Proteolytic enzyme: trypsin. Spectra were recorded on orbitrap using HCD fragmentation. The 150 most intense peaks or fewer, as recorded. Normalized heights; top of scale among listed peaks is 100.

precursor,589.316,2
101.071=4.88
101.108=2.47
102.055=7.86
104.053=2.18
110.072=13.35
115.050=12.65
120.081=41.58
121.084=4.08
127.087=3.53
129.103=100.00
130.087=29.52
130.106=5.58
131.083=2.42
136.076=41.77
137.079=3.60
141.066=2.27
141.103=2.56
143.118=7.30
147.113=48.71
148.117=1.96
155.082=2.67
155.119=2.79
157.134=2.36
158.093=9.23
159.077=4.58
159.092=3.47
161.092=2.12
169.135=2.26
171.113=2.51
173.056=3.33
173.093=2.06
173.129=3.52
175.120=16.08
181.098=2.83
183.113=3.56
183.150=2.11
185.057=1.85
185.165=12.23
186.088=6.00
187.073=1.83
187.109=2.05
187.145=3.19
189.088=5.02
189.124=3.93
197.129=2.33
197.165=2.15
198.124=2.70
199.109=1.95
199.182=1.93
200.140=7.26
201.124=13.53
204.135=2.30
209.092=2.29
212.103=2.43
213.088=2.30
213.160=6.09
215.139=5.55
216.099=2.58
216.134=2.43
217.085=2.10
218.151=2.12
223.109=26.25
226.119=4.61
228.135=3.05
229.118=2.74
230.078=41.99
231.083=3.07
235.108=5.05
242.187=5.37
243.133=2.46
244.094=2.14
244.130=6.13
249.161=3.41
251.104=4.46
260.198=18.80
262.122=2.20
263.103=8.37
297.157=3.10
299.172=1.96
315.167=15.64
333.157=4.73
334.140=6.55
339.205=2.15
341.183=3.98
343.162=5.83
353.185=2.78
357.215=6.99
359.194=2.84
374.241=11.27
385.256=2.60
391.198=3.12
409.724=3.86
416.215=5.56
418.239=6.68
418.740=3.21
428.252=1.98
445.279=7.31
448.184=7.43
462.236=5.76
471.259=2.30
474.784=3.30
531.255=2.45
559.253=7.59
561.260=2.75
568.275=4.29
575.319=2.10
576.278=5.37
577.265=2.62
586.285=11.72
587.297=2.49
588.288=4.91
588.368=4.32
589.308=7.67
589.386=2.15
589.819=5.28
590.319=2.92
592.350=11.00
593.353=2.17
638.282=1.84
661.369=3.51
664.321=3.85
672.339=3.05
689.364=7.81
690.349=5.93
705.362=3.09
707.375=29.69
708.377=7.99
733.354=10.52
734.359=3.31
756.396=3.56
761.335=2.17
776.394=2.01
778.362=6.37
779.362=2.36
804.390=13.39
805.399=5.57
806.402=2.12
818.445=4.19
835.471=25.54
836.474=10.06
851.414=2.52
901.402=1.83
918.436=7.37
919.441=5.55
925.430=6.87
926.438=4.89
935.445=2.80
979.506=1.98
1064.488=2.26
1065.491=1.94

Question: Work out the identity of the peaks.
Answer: 147.113 is y1 +K, 260.198 is y2 +L, 374.241 is y3 +N, 445.279 is y4 +A, 592.350 is y5 +F, 707.375 is y6 +D, 835.471 is y7 +K, 418.239 is y7++, 474.784 is y8++ +I, 115.050 is b2 +GG, 230.078 is b3 +D, 343.162 is b4 +I, 471.259 is b5 +K, 586.285 is b6 +D, 733.354 is b7 +F, 804.390 is b8 +A, 918.436 is b9 +N, 129.103 is y1-H2O, 130.087 is y1-NH3, 242.187 is y2-H2O, 357.215 is y3-NH3, 428.252 is y4-NH3, 575.319 is y5-NH3, 689.364 is y6-H2O, 690.349 is y6-NH3, 818.445 is y7-NH3, 409.724 is y7-NH3++, 568.275 is b6-H2O, 901.402 is b9-NH3, 315.167 is a4, 705.362 is a7, 776.394 is a8, 158.093 is int. AN-CO, 173.056 is int. GD, 186.088 is int. AN, 200.140 is int. NL-CO, 201.124 is int. DI-CO, 216.134 is int. KD-CO, 228.135 is int. NL, 229.118 is int. DI, 235.108 is int. DF-CO, 244.130 is int. KD, 263.103 is int. DF, 299.172 is int. ANL, 333.157 is int. FAN, 334.140 is int. DFA, 391.198 is int. KDF, 448.184 is int. DFAN, 462.236 is int. KDFA, 101.108 is K immonium, 120.081 is F immonium, 121.084 is F immonium isotope, 130.106 is y1-H2O isotope, 148.117 is y1 isotope, 231.083 is b3 isotope, 418.740 is y7++ isotope, 593.353 is y5 isotope, 708.377 is y6 isotope, 734.359 is b7 isotope, 805.399 is b8 isotope, 806.402 is b8 2nd isotope, 836.474 is y7 isotope, 919.441 is b9 isotope

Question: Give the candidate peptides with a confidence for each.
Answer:
1) GGDIKDFANLK (confidence 99%)